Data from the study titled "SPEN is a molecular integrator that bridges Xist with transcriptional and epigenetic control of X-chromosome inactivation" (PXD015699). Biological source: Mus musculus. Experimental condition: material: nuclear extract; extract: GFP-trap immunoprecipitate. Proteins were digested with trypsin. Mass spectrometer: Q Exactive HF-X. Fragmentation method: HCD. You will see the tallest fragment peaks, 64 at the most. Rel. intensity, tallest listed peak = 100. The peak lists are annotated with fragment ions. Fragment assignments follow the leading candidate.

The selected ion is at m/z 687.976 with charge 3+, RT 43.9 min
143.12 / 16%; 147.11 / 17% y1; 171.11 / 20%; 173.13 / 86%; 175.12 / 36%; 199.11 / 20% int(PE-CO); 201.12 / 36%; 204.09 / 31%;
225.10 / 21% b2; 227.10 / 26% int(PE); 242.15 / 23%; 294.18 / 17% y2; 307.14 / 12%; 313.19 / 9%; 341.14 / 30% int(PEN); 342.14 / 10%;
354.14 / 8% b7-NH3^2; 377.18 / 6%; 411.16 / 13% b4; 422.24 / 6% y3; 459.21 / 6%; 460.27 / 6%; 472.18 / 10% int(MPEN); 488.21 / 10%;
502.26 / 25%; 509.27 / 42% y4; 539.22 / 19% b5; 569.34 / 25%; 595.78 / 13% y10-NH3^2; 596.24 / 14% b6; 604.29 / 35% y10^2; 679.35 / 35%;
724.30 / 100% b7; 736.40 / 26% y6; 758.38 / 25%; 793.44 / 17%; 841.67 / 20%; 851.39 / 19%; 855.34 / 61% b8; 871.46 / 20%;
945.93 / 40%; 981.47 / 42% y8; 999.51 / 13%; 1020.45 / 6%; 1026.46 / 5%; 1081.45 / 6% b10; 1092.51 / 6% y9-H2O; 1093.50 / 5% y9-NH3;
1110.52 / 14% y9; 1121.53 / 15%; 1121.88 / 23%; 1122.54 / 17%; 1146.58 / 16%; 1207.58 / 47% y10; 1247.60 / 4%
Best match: SHGEQGQMPENMQVSQFK - secure, 99%
Modified residues: none | Elemental formula: C85H132N26O30S2 | Theoretical neutral mass: 2060.9044 Da | Intensity explained: 49% | Taxon: Mus musculus | Order not fixed by the main ion series: S1-H2, G3-E4, N11-M12, Q13-V14